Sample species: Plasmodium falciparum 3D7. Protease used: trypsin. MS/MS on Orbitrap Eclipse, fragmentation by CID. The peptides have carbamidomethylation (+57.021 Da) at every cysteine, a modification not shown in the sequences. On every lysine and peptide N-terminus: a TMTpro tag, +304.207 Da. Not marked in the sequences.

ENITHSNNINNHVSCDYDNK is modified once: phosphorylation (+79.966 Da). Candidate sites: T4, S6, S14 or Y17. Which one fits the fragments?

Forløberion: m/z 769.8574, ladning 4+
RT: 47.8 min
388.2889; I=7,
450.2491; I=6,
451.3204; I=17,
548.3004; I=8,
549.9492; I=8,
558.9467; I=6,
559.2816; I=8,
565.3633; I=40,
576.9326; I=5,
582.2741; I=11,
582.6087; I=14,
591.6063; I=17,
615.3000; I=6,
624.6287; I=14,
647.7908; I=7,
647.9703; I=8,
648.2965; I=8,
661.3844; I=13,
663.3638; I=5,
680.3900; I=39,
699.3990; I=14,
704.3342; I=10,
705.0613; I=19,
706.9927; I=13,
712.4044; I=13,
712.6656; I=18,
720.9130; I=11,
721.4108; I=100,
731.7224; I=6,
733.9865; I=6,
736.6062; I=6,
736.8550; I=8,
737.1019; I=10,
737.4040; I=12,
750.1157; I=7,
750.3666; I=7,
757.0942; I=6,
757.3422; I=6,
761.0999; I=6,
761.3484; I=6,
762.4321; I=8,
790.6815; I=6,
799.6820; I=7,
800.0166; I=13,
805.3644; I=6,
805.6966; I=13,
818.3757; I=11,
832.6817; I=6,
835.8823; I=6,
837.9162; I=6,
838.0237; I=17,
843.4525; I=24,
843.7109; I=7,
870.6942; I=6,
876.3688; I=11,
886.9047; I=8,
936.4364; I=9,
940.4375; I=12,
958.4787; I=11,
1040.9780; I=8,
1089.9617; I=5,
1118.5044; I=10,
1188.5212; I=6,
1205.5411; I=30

Site assignment: S6 (ENITHS[+79.9663]NNINNHVSCDYDNK). b_5^2 at 450.2491 and b_4 at 762.4321 will fit S6 but will not fit T4. The site that agrees with b_12^3 at 591.6063, b_13^3 at 624.6287 and y_7 at 1205.5411 is S6 and not S14. There is a fit between b_12^3 at 591.6063, y_4 at 843.4525 and y_7 at 1205.5411 and S6, and none between b_12^3 at 591.6063, y_4 at 843.4525 and y_7 at 1205.5411 and Y17.

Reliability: almost certain
Marked peaks:
y_2	565.3633
y_3	680.3900
y_7	1205.5411
y_4	843.4525
y_1	451.3204
b_18^3	838.0237
b_12^3	591.6063
b_13^3	624.6287
b_3	661.3844
b_17^3 iso1	800.0166
y_13-17^2	940.4375
y_5	958.4787
b_11^2	818.3757
y_6	1118.5044
b_9^2	704.3342
b_13^2	936.4364
b_8^2 iso1	648.2965
b_4	762.4321
b_2	548.3004
b_12^2	886.9047
b_8^2	647.7908
b_17^3	799.6820
y_18^3	843.7109
b_10^2	761.3484
b_12-98^2	837.9162
y_7-17	1188.5212
b_5^2	450.2491
y_3-17	663.3638